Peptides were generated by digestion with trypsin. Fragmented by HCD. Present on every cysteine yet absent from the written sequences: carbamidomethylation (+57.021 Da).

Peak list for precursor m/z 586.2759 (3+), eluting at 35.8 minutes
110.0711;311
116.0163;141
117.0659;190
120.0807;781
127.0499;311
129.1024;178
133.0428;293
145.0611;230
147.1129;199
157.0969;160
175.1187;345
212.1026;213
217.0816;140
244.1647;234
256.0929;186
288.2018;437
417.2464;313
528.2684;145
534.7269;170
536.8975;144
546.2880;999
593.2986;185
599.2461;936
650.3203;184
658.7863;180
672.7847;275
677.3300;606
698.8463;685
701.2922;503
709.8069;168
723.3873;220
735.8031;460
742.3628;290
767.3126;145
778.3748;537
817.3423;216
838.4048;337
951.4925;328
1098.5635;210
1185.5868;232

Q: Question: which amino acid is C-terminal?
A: Lysine, symbol K.

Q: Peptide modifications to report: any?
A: No, none to report.

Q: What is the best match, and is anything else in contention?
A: GSESPNSFLDQEYRK
P(correct): 99%
Runners-up: none found

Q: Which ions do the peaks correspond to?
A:
mz,ion
147.1129,y1
838.4048,y6
951.4925,y7
1098.5635,y8
1185.5868,y9
593.2986,y9^2
650.3203,y10^2
698.8463,y11^2
742.3628,y12^2
145.0611,b2
129.1024,y1-H2O
127.0499,b2-H2O
256.0929,b3-H2O
117.0659,a2
120.0807,immonium F

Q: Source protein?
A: Connector enhancer of kinase suppressor of ras 2 (CNKSR2, Q8WXI2, Homo sapiens), residues 387 to 401; the same sequence is also encoded elsewhere (other genes: 1).

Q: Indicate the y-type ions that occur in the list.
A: y1, y6, y7, y8, y9, y10, y11 and y12.

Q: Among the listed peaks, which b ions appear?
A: b2.

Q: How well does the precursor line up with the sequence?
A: Referenced to the computed m/z of 586.2761, the error is -0.3 ppm.